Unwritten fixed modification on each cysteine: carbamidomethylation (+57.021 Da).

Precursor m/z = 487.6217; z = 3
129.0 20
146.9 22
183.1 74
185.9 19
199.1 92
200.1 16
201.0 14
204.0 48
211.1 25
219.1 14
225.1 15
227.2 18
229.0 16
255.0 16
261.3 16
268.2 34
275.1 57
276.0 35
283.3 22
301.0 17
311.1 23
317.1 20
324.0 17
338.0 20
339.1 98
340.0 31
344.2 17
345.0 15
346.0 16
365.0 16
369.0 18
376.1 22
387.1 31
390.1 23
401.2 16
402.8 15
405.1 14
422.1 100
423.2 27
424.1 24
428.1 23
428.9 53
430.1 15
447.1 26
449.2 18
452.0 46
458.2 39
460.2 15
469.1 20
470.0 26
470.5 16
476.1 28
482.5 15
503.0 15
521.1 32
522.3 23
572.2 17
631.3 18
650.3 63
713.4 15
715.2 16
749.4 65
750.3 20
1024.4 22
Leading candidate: IIPIGAFVEVFAGK
Match confidence: confident
Modifications: none
Theoretical neutral mass: 1459.8439 Da
Precursor mass error: -0.4 ppm
Matched intensity: 35%
Bond coverage: 10 of 13
Protein: Polyribonucleotide nucleotidyltransferase (pnp, Q115K2)
Position in protein: 642-655
Species: Trichodesmium erythraeum
Order not fixed by the main ion series: P3-I4, G5-A6
Ion assignments: y1-18 at 129.0 | y1 at 146.9 | a2 at 199.1 | y2 at 204.0 | b2 at 227.2 | y5^2 at 261.3 | y3 at 275.1 | y4-17 at 405.1 | y4 at 422.1 | y4 iso1 at 423.2 | y8^2 at 449.2 | y5 at 521.1 | y6 at 650.3 | y7 at 749.4 | y7 iso1 at 750.3 | y10 at 1024.4

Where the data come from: The sample analysed here came from Trichodesmium erythraeum IMS101. Digested with trypsin. Acquired on Orbitrap Fusion. The fragment scans are low resolution (about ±0.5 m/z).